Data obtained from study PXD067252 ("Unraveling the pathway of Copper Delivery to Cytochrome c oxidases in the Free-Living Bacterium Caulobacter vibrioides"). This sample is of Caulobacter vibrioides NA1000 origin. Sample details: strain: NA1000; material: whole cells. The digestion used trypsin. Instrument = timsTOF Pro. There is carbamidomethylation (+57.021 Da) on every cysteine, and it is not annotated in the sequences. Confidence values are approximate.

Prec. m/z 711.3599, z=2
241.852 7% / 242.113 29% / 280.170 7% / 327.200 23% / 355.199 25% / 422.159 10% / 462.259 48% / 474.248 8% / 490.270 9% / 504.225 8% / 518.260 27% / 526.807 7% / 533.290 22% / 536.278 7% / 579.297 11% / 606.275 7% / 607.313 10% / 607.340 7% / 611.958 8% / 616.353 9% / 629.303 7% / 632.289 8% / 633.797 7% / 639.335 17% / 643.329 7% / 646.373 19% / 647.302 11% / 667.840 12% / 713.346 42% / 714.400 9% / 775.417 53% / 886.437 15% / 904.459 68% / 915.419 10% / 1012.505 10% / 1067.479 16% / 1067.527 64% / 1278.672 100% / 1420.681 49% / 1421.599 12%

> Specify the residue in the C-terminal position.
K, that is, lysine.

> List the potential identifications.
#1 SGPLYEELASLDK	secure

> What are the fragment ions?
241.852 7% ? / 242.113 29% b_3 / 280.170 7% ? / 327.200 23% a_4 / 355.199 25% b_4 / 422.159 10% ? / 462.259 48% y_4 / 474.248 8% ? / 490.270 9% ? / 504.225 8% ? / 518.260 27% b_5 / 526.807 7% ? / 533.290 22% y_5 / 536.278 7% ? / 579.297 11% ? / 606.275 7% ? / 607.313 10% ? / 607.340 7% ? / 611.958 8% ? / 616.353 9% ? / 629.303 7% b_6-H2O / 632.289 8% internal PLYEE / 633.797 7% ? / 639.335 17% y_11 2+ / 643.329 7% ? / 646.373 19% y_6 / 647.302 11% b_6 / 667.840 12% y_12 2+ / 713.346 42% ? / 714.400 9% ? / 775.417 53% y_7 / 886.437 15% y_8-H2O / 904.459 68% y_8 / 915.419 10% ? / 1012.505 10% ? / 1067.479 16% ? / 1067.527 64% y_9 / 1278.672 100% ? / 1420.681 49% ? / 1421.599 12% ?

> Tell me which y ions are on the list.
y4, y5, y6, y7, y8, y9, y11 and y12.

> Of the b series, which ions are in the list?
b3, b4, b5 and b6.

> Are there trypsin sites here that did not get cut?
No, none.